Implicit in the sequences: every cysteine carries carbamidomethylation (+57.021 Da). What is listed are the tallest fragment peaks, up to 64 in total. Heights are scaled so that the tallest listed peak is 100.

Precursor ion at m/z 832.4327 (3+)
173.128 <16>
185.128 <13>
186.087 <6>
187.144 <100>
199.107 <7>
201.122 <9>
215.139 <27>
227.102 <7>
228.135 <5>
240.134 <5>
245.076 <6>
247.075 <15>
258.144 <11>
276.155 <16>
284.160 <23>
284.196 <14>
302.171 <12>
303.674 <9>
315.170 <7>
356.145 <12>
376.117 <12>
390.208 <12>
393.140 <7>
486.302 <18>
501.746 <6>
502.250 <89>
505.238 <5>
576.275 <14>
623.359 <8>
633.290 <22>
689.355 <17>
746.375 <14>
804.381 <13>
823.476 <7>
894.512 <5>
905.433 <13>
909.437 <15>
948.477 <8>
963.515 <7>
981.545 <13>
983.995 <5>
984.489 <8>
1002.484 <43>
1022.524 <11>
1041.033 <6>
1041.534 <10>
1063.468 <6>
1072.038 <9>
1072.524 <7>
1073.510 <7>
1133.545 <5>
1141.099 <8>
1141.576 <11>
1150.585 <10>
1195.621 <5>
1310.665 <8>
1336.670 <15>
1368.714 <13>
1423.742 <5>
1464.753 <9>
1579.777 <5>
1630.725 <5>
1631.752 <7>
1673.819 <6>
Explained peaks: 173.13 = internal IS-CO, 186.09 = internal NA, 187.14 = a(2), 199.11 = internal PE-CO, 201.12 = internal IS, 215.14 = b(2), 227.10 = internal PE, 228.14 = internal IN, 258.14 = y(2)-H2O, 276.16 = y(2), 284.16 = b(3)-H2O, 302.17 = b(3), 356.15 = internal PEE, 502.25 = y(4), 633.29 = y(5), 746.38 = y(6), 909.44 = y(7), 948.48 = y(16)^2, 984.00 = y(17)^2, 984.49 = y(17)^2+i, 1022.52 = y(8), 1133.55 = y(9)-NH3, 1150.59 = y(9), 1336.67 = y(10), 1464.75 = y(11)
Proposed peptide: TISINAGSSSLKWQLYLMPEEK
Confidence in the match: very strong, 99%
PTMs: none | Matched intensity: 55% | Cleavages seen: 13 of 21 | Protein: Acetate kinase (ackA, Q8DS57) | Species: Streptococcus mutans | Residues the ladder does not order: T1-I2, I4-N5, G7-L11, P19-E20, E21-K22

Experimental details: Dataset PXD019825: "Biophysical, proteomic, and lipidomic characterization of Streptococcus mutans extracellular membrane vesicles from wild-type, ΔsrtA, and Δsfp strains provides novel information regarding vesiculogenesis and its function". Organism(s): Streptococcus mutans serotype C. Streptococcus mutans wild type and deletion mutants of sortase A and the 4'-phosphopantetheinyl transferase Sfp were compared. These runs are the proteomes of cytoplasmic membrane preparations from each strain. The design tests how the gene deletions change the membrane proteome. Sample details: material: cytoplasmic membrane; medium: Terleckyj defined medium; genotype: wild type. Proteins were digested with trypsin. The spectra were recorded on Q Exactive HF.